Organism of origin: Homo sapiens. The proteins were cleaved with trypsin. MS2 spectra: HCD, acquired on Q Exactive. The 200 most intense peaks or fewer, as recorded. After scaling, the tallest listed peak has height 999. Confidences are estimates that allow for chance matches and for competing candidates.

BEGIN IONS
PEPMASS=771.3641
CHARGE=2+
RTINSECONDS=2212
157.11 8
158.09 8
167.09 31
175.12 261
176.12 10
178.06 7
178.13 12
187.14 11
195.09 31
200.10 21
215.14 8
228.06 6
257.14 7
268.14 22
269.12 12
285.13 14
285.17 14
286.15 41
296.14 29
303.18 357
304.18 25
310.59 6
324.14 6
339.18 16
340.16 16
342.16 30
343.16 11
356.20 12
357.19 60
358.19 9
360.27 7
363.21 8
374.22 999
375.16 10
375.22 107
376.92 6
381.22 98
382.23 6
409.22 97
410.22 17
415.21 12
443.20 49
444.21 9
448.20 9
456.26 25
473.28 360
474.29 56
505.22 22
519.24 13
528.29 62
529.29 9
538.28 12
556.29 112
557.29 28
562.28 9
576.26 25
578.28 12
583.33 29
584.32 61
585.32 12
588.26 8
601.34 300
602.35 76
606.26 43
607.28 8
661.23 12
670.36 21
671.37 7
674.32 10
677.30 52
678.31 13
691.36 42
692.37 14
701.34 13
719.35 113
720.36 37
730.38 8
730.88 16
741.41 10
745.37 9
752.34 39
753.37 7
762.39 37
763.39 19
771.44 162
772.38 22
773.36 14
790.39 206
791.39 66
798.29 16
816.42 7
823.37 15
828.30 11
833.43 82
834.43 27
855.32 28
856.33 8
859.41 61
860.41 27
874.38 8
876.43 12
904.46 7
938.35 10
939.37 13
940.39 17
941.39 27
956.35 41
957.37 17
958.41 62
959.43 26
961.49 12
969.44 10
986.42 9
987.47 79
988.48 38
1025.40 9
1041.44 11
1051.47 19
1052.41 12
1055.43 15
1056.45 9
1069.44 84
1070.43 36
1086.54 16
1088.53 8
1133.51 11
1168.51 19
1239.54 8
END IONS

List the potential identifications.
ITGHFYAC[Trioxidation]QVAQR - strong

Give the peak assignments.
y(1) 175.12, y(2) 303.18, y(3) 374.22, y(4) 473.28, y(5) 601.34, y(6) 752.34, y(7) 823.37, y(9) 1133.51, b(2) 215.14, b(4) 409.22, b(5) 556.29, b(6) 719.35, b(7) 790.39, b(8) 941.39, b(9) 1069.44, b(10) 1168.51, b(11) 1239.54, y(1)-H2O 157.11, y(1)-NH3 158.09, y(2)-H2O 285.17, y(2)-NH3 286.15, y(3)-H2O 356.20, y(3)-NH3 357.19, y(4)-NH3 456.26, y(5)-NH3 584.32, b(5)-H2O 538.28, b(6)-H2O 701.34, b(9)-NH3 1052.41, a(2) 187.14, a(4) 381.22, a(5) 528.29, a(6) 691.36, a(7) 762.39, a(9) 1041.44, int GH-CO 167.09, int GH 195.09, int AQ 200.10, int HF-CO 257.14, int HF 285.13, int TGH 296.14, int GHF 342.16, int TGHF 443.20, int HFY 448.20, int GHFY 505.22, int HFYA 519.24, y(1) iso1 176.12, y(2) iso1 304.18, int GHF iso1 343.16, y(3)-NH3 iso1 358.19, y(3) iso1 375.22, a(4) iso1 382.23, b(4) iso1 410.22, int TGHF iso1 444.21, y(4) iso1 474.29, a(5) iso1 529.29, b(5) iso1 557.29, y(5)-NH3 iso1 585.32, y(5) iso1 602.35, b(6) iso1 720.36, a(7) iso1 763.39, b(7) iso1 791.39

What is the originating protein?
Insulin-like growth factor 2 mRNA-binding protein 3 (IGF2BP3, O00425), residues 539 to 551.

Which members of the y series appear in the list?
y1, y2, y3, y4, y5, y6, y7 and y9.

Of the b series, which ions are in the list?
b2, b4, b5, b6, b7, b8, b9, b10 and b11.